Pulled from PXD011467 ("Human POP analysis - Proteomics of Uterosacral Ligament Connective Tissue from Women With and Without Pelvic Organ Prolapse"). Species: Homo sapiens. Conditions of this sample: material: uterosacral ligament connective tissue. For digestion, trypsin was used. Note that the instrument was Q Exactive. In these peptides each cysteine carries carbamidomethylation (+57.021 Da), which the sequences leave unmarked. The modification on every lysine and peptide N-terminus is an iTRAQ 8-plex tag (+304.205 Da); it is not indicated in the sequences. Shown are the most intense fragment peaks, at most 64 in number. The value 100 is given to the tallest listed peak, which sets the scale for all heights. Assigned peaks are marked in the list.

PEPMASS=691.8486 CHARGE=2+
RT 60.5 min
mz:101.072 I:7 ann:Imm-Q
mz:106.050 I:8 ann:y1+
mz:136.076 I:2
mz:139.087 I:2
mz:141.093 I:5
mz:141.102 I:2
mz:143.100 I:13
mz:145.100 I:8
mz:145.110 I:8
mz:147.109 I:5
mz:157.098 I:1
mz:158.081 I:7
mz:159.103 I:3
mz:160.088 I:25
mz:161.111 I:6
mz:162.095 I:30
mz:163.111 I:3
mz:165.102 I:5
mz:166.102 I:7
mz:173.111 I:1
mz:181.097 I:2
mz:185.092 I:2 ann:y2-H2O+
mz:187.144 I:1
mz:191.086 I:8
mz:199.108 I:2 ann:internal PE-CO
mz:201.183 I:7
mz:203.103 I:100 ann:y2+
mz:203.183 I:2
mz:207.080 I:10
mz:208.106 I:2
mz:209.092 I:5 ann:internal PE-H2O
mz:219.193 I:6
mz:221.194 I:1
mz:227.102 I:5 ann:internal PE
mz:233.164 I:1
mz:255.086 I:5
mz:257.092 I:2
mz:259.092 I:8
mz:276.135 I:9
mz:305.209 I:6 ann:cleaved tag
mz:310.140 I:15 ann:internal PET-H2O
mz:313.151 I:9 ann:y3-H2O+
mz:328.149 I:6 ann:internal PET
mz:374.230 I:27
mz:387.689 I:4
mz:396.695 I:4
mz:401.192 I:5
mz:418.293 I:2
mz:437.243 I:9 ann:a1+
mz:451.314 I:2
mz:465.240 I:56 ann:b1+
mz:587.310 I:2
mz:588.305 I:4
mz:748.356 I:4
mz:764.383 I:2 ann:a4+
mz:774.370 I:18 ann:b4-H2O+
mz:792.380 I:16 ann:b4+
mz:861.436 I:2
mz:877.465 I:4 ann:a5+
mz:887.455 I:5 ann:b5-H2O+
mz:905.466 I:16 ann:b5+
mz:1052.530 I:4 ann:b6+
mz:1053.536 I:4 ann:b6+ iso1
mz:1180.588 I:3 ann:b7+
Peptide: CPETLFQPS (prob. 99%)
Modified residues: only the fixed ones; Theoretical neutral mass: 1381.6855 Da; Mass error: -2.0 ppm; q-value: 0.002; Precursor neutral mass: 1381.683 Da; Specificity: one end was not made by the enzyme; Stretches of unproven order: P2-T4